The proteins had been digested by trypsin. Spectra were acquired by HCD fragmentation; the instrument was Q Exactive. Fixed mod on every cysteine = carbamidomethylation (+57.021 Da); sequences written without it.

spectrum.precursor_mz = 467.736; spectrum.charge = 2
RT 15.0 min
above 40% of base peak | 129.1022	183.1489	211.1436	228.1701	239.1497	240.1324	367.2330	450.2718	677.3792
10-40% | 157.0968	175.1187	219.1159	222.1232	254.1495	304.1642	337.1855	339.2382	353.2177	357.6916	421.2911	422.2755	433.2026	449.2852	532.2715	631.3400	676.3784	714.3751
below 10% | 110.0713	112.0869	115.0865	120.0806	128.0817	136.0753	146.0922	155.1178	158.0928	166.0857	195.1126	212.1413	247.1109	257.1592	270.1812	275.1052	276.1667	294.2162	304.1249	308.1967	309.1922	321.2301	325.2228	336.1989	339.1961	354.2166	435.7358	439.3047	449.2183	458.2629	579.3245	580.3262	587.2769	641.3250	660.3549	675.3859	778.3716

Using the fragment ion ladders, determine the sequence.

Precursor neutral mass is 933.457 Da (m/z 467.736, charge state 2+).

y ions in order from the C-terminus, measured from water plus a proton (19.018):
y1 175.1187: +156.1009 = R
y2 304.1642: +129.0455 = E
y3 433.2026: +129.0384 = E
y4 532.2715: +99.0689 = V
y5 631.3400: +99.0685 = V
y6 778.3716: +147.0316 = M(+15.99)
Interval from the last y ion to the full peptide (MH+): 156.09 = maybe R, or G + V; order not shown

Sequence with mass gaps: [156.09]M[+15.9949]VVEER.

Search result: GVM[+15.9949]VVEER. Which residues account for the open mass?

- GV: calculated 156.090, observed 156.09
The whole peptide comes to 933.459 Da, against 933.457 measured.

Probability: 0.99
Peak assignments: 112.0869 -> R-17 immonium, 129.1022 -> a2, 157.0968 -> b2, 158.0928 -> y1-17, 175.1187 -> y1, 240.1324 -> b3-64, 304.1642 -> y2, 433.2026 -> y3, 435.7358 -> precursor-64(2+), 532.2715 -> y4, 631.3400 -> y5, 714.3751 -> y6-64, 778.3716 -> y6